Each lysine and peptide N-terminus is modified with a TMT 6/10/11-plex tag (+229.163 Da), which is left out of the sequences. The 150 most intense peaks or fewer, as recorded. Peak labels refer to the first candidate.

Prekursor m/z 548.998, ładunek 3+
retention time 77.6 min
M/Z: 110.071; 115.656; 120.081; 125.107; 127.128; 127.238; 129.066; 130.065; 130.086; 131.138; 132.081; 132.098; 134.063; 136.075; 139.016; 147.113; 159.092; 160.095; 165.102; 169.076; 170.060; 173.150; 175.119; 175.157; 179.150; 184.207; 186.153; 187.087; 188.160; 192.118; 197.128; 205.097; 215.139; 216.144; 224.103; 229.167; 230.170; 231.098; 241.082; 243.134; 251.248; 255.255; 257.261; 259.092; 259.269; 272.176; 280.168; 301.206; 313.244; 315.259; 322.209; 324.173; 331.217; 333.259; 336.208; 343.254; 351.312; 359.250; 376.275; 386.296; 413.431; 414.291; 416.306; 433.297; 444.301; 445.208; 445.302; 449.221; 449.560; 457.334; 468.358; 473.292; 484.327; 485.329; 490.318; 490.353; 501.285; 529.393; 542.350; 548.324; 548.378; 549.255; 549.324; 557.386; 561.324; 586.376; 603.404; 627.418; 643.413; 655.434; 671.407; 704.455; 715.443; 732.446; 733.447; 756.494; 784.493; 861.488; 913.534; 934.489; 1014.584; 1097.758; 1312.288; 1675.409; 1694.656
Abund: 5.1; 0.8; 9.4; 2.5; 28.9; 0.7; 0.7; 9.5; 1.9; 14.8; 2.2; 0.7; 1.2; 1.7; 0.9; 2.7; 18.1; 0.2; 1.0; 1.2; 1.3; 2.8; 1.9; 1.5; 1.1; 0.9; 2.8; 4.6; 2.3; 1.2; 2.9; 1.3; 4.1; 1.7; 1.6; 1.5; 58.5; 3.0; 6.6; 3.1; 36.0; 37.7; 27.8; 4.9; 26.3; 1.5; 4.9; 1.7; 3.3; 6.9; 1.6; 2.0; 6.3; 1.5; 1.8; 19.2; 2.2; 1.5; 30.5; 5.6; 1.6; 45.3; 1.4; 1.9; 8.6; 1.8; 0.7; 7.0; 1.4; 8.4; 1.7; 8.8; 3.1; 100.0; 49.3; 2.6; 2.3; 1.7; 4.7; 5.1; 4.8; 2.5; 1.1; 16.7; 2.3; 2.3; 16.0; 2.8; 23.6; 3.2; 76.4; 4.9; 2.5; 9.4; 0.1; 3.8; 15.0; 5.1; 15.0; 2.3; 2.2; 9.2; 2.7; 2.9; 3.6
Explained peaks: 127.13: reporter ion, 131.14: reporter ion, 159.09: imm W, 160.10: imm W iso1, 215.14: int(IE-CO), 230.17: tag ion, 231.10: int(EE-CO), 241.08: int(EE-H2O), 243.13: int(IE), 259.09: int(EE), 315.26: a1, 343.25: b1, 359.25: y1-NH3, 376.28: y1, 386.30: a2, 414.29: b2, 457.33: a3, 473.29: y2-NH3, 485.33: b3, 490.32: y2, 586.38: y3-NH3, 603.40: y3, 643.41: a4, 671.41: b4, 732.45: y4, 733.45: y4 iso1, 756.49: a5, 784.49: b5, 861.49: y5, 913.53: b6
Candidate: LAAWIEELNK - very high
Mods: only the fixed ones
Molecular formula: C71[13C]8H127N15[15N]2O20
Precursor neutral mass: 1643.972 Da

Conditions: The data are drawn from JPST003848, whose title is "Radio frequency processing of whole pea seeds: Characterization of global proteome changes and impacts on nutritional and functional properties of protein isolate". Derived from Lathyrus oleraceus subsp. oleraceus. Protease: trypsin. The instrument used was Q Exactive.